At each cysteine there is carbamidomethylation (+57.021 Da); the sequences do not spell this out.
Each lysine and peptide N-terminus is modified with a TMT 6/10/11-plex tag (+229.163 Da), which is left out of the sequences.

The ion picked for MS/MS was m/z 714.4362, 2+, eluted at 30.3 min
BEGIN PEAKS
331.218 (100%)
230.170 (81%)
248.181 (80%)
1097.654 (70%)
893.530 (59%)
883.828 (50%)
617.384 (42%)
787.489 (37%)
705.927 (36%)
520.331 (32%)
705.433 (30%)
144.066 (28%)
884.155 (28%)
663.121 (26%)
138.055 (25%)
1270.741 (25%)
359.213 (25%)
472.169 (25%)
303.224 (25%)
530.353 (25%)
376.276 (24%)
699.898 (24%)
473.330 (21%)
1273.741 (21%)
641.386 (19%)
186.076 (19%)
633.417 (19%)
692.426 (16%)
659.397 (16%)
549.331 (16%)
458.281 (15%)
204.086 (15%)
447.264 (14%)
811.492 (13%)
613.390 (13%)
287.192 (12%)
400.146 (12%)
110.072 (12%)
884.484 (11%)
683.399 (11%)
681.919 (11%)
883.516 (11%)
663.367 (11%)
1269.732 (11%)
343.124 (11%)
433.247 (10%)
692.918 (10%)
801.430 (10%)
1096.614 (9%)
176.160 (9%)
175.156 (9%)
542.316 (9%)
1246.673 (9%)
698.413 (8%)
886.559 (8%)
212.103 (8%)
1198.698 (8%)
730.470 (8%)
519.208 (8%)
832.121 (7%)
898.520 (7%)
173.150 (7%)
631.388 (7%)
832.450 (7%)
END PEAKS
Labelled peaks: 376.276 = y1 +K | 473.330 = y2 +P | 530.353 = y3 +G | 617.384 = y4 +S | 730.470 = y5 +I | 787.489 = y6 +G | 886.559 = y7 +V | 1097.654 = y9 +PN | 549.331 = y9^2 | 331.218 = b1 +T | 542.316 = b3 +PN | 641.386 = b4 +V | 698.413 = b5 +G | 811.492 = b6 +I | 898.520 = b7 +S | 303.224 = a1 | 613.390 = a4 | 705.433 = parent-H2O^2 | 705.927 = parent-NH3^2 | 230.170 = tag ion
Proposed peptide: TPNVGISGPK
Match probability: 99%
Mods: only the fixed ones; Calculated monoisotopic mass: 1426.8550 Da; Mass error: +2.0 ppm; Matched intensity: 43%; Cleavages seen: 8 of 9; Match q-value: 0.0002; From protein: AHNAK nucleoprotein (Ahnak, A0ABK0LFP9); Organism: Rattus norvegicus; Order taken from the database: P2-N3

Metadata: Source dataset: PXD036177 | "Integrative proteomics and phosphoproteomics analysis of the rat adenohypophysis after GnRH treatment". Taxonomy: Rattus norvegicus. Conditions of this sample: material: adenohypophysis; multiplexed conditions: negative control and GnRH (gonadorelin) treated. Protein digestion was performed with trypsin. MS2 spectra: HCD, acquired on Q Exactive HF.